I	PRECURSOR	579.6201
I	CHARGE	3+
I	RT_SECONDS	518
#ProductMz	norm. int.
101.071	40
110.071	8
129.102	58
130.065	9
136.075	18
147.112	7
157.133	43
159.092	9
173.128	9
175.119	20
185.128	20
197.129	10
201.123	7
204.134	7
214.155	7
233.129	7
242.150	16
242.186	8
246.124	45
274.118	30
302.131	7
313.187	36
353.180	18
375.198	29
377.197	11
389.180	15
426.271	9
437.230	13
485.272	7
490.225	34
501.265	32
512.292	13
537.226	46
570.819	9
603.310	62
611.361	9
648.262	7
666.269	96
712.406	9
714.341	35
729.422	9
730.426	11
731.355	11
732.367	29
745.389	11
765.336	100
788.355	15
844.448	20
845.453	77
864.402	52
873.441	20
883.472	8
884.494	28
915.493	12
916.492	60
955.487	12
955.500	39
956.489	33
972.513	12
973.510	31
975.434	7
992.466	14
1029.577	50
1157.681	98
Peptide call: IKNEPYQVVEC[+57.0215]AMR (0.99)
Modifications: carbamidomethylation on C11; Theoretical neutral mass: 1735.8386 Da; Mass error: -0.1 ppm; Matched intensity: 36%; Backbone bonds with an ion: 9 of 13; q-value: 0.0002; Order taken from the database: I1-K2, N3-E4, P5-Y6, A12-M13
Fragment ions: 101.071 imm Q, 136.075 imm Y, 175.119 y1, 242.186 b2, 377.197 y3, 389.180 int PYQ, 437.230 b7^2, 485.272 b4, 537.226 y4, 648.262 y5-H2O, 666.269 y5, 745.389 b6, 765.336 y6, 845.453 a7, 864.402 y7, 873.441 b7, 955.487 b8-NH3, 972.513 b8, 975.434 y8-NH3, 992.466 y8

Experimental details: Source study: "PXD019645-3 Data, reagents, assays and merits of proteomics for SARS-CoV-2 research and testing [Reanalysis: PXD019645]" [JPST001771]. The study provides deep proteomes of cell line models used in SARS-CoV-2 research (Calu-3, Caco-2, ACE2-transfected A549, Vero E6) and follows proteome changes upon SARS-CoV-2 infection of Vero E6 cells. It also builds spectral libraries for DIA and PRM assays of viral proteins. Recorded for this sample: material: cells. The peptides result from digestion with trypsin. Tandem mass spectra were obtained on Orbitrap Fusion Lumos.